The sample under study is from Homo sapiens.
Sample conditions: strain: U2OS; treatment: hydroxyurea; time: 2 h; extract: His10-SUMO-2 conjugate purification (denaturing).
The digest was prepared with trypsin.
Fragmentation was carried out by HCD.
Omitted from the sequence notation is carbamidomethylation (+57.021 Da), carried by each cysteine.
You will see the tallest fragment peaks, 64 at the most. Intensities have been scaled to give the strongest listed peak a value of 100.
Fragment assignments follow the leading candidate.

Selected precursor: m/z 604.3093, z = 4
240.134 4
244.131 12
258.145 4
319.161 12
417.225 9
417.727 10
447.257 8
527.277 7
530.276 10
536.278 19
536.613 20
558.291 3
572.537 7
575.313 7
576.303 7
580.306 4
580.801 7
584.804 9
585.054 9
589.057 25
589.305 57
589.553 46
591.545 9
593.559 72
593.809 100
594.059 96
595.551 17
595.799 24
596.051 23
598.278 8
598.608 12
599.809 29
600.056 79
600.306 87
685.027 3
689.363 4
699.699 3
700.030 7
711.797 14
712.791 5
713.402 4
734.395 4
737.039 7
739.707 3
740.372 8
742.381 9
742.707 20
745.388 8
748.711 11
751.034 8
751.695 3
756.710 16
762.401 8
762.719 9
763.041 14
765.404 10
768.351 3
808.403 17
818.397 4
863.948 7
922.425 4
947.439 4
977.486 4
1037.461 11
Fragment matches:
m/z 244.131: y(2)-H2O
m/z 319.161: y(3)
m/z 447.257: y(4)
m/z 536.278: y(13)(3+)
m/z 536.613: y(13)(3+) M+1
m/z 558.291: y(5)-NH3
m/z 575.313: y(5)
m/z 599.809: parent-H2O(4+)
m/z 600.056: parent-NH3(4+)
m/z 600.306: parent-NH3(4+) M+1
m/z 689.363: y(6)
m/z 734.395: b(12)(2+)
m/z 745.388: y(19)(3+)
m/z 756.710: b(19)(3+)
m/z 808.403: b(7)
m/z 818.397: y(7)
m/z 947.439: y(8)
Rank 1: [Carbamyl]-HTRLAGEERVFKEENQKGDK (strong, 90%)
Mods: carbamylation on the N-terminus
Elemental formula: C101H164N34O35
Monoisotopic mass: 2413.2098 Da
Explained intensity: 31%
Backbone bonds with an ion: 9 of 19
Protein's organism: Homo sapiens
Observed mass: 2413.208 Da
Order taken from the database: T2-E7, E8-K12, G18-D19